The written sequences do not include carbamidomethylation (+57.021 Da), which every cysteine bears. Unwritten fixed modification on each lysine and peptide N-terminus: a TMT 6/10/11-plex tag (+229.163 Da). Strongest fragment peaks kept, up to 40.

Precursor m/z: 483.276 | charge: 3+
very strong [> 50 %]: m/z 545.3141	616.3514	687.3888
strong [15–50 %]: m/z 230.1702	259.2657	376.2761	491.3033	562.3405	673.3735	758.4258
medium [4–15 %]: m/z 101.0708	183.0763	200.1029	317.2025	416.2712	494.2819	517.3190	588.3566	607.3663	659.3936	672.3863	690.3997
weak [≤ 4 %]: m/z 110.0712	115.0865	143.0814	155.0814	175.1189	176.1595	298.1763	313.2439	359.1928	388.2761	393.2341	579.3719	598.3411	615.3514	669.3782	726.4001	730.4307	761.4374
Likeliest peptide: SVEAAAQADK
P(correct): 99%
Modifications: only the fixed ones | Elemental formula: C56[13C]8H108N14[15N]2O21 | Calculated monoisotopic mass: 1446.8084 Da | Intensity explained: 86% | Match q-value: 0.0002 | From protein: Alkaline phosphatase 4 (phoA, P19406) | Protein positions: 389-398 | Species: Bacillus subtilis | Observed mass: 1446.806 Da
Matched peaks:
101.0708  imm. Q
115.0865  internal-AA-CO
143.0814  internal-AA
200.1029  internal-AQ
230.1702  cleaved tag
317.2025  b1
376.2761  y1
388.2761  a2
416.2712  b2
491.3033  y2
517.3190  a3
545.3141  b3
562.3405  y3
588.3566  a4
598.3411  b4-H2O
616.3514  b4
659.3936  a5
669.3782  b5-H2O
672.3863  y4-H2O
673.3735  y4-NH3
687.3888  b5
690.3997  y4
730.4307  a6
758.4258  b6
761.4374  y5

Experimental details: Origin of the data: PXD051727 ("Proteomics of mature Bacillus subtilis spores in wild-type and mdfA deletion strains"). Sample: Bacillus subtilis PY79. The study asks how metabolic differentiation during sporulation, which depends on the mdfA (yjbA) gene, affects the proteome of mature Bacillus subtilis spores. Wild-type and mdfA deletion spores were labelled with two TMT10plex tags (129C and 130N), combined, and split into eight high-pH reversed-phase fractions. Sample details: strain: PY79; material: mature spores; extract: high pH reversed-phase peptide fraction; fraction: 2. Enzymatic digestion was performed using trypsin. Spectra were acquired on Orbitrap Fusion.